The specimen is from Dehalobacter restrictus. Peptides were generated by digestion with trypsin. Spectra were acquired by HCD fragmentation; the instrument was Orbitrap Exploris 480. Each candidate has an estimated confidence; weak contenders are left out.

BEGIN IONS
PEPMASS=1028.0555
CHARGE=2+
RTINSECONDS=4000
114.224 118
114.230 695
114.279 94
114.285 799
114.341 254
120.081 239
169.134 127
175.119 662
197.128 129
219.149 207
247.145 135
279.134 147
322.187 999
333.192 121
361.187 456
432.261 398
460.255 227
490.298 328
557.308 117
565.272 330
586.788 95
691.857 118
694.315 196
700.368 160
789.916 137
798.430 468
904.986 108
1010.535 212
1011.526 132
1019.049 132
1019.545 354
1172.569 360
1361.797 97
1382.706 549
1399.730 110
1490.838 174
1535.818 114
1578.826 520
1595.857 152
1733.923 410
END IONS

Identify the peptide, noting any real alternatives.
1. FVGGVPVPIPLREENEFR (secure, 99%)

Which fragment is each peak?
imm(F): 120.081
int VP-CO: 169.134
y1: 175.119
int VP: 197.128
a2: 219.149
b2: 247.145
y2: 322.187
a4: 333.192
b4: 361.187
a5: 432.261
b5: 460.255
b6: 557.308
y4: 565.272
y9-NH3^2: 586.788
y11-NH3^2: 691.857
y5: 694.315
y11^2: 700.368
y13-NH3^2: 789.916
y13^2: 798.430
y16^2: 904.986
precursor-H2O^2: 1019.049
precursor-NH3^2: 1019.545
y9-NH3: 1172.569
b13: 1361.797
y11-NH3: 1382.706
y11: 1399.730
b14: 1490.838
y13-NH3: 1578.826
y13: 1595.857
b16: 1733.923

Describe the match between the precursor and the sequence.
Error +0.7 ppm vs. calculated m/z 1028.0547.